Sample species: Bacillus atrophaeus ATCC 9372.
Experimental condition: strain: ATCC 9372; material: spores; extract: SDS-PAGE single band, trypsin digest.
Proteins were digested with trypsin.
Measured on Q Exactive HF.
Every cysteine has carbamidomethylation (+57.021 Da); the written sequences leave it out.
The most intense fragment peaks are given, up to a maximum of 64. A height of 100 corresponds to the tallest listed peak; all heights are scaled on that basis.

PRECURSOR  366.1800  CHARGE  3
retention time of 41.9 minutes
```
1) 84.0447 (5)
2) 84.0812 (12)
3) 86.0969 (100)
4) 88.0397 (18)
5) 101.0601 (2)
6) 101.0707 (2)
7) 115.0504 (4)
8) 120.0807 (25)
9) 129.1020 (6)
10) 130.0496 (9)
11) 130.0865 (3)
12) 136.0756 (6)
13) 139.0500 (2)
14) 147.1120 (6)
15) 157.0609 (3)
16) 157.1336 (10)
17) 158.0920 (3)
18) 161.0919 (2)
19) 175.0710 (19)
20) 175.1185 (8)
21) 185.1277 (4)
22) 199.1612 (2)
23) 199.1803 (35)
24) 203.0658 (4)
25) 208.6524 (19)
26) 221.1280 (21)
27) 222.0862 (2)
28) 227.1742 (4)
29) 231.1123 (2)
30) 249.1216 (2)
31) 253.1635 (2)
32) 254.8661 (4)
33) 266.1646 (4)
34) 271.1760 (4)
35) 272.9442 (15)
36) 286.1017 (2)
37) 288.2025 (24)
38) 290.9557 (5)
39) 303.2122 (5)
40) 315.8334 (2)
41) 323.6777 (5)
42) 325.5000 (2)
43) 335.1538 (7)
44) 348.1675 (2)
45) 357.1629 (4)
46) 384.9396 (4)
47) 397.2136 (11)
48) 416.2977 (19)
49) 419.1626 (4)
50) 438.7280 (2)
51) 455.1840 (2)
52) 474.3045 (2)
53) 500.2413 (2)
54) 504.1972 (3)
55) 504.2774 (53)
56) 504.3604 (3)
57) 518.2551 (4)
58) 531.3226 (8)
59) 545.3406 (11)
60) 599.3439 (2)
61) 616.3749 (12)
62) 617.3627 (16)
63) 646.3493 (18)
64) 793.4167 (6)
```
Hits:
  DSTFDDIRK - 99%
Formula: C46H73N13O18
Monoisotopic mass: 1095.5197 Da
Backbone bonds with an ion: 7 of 8
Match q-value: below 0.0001
From protein: Ion channel associated enzyme (BATR1942_20010, A0ABM5M4F4)
Residues: 220-228
Organism: Bacillus atrophaeus
Residues the ladder does not order: D1-S2
Peak identities:
```
1) 84.0447 (5) ?
2) 84.0812 (12) immonium K-NH3
3) 86.0969 (100) immonium L/I
4) 88.0397 (18) a1
5) 101.0601 (2) ?
6) 101.0707 (2) ?
7) 115.0504 (4) ?
8) 120.0807 (25) immonium F
9) 129.1020 (6) y1-H2O
10) 130.0496 (9) ?
11) 130.0865 (3) y1-NH3
12) 136.0756 (6) ?
13) 139.0500 (2) ?
14) 147.1120 (6) y1
15) 157.0609 (3) ?
16) 157.1336 (10) ?
17) 158.0920 (3) ?
18) 161.0919 (2) ?
19) 175.0710 (19) a2
20) 175.1185 (8) ?
21) 185.1277 (4) ?
22) 199.1612 (2) ?
23) 199.1803 (35) ?
24) 203.0658 (4) b2
25) 208.6524 (19) y3(2+)
26) 221.1280 (21) internal-TF-CO
27) 222.0862 (2) ?
28) 227.1742 (4) ?
29) 231.1123 (2) internal-TF-H2O
30) 249.1216 (2) internal-TF
31) 253.1635 (2) ?
32) 254.8661 (4) ?
33) 266.1646 (4) y4(2+)
34) 271.1760 (4) ?
35) 272.9442 (15) ?
36) 286.1017 (2) b3-H2O
37) 288.2025 (24) ?
38) 290.9557 (5) ?
39) 303.2122 (5) y2
40) 315.8334 (2) ?
41) 323.6777 (5) y5(2+)
42) 325.5000 (2) ?
43) 335.1538 (7) ?
44) 348.1675 (2) ?
45) 357.1629 (4) ?
46) 384.9396 (4) ?
47) 397.2136 (11) y6(2+)
48) 416.2977 (19) y3
49) 419.1626 (4) ?
50) 438.7280 (2) y7-H2O(2+)
51) 455.1840 (2) ?
52) 474.3045 (2) ?
53) 500.2413 (2) internal-DDIR
54) 504.1972 (3) ?
55) 504.2774 (53) ?
56) 504.3604 (3) ?
57) 518.2551 (4) ?
58) 531.3226 (8) y4
59) 545.3406 (11) ?
60) 599.3439 (2) ?
61) 616.3749 (12) ?
62) 617.3627 (16) ?
63) 646.3493 (18) y5
64) 793.4167 (6) y6
```